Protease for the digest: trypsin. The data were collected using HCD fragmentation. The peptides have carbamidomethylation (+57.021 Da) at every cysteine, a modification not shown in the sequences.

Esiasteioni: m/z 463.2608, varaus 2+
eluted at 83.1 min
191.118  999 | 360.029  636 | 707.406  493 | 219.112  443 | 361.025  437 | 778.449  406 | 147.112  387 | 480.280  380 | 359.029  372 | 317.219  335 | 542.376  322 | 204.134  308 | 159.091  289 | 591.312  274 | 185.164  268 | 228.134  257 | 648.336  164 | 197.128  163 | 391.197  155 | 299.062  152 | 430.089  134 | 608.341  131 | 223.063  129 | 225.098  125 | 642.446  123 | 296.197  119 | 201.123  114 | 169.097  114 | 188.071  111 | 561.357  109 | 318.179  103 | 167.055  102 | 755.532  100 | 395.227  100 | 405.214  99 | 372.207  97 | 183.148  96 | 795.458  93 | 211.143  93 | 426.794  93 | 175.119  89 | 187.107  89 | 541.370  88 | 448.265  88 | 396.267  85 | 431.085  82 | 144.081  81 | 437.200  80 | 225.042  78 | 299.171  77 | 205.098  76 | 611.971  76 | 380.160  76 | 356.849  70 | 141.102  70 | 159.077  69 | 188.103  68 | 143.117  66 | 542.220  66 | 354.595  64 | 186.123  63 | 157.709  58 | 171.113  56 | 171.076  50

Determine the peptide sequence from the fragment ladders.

For precursor m/z 463.2608 and charge 2+: neutral mass 924.507 Da.

Take water plus a proton (19.018) as the start and read the y series from the C-terminus:
y1 147.112: +128.094 = K
y2 204.134: +57.022 = G
y3 317.219: +113.085 = L/I
y4 480.280: +163.061 = Y
y5 608.341: +128.061 = Q
y6 707.406: +99.065 = V
y7 778.449: +71.043 = A
Difference between MH+ and the last y ion: 147.07 = F

Starting from a proton (1.007), the b series reads from the N-terminus:
b2 219.112: +218.105 = possibly A + F
b3 318.179: +99.067 = V

The matched peptide reads FAVQYLGK and has a calculated mass of 924.507 Da. Note that the steps do not separate L from I.

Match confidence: almost certain, 99%
Assignments: 147.112 (y1), 186.123 (y2-H2O), 187.107 (y2-NH3), 191.118 (a2), 204.134 (y2), 219.112 (b2), 299.171 (int(AVQ)), 317.219 (y3), 318.179 (b3), 391.197 (int(VQY)), 405.214 (int(QYL)), 480.280 (y4), 591.312 (y5-NH3), 608.341 (y5), 707.406 (y6), 778.449 (y7)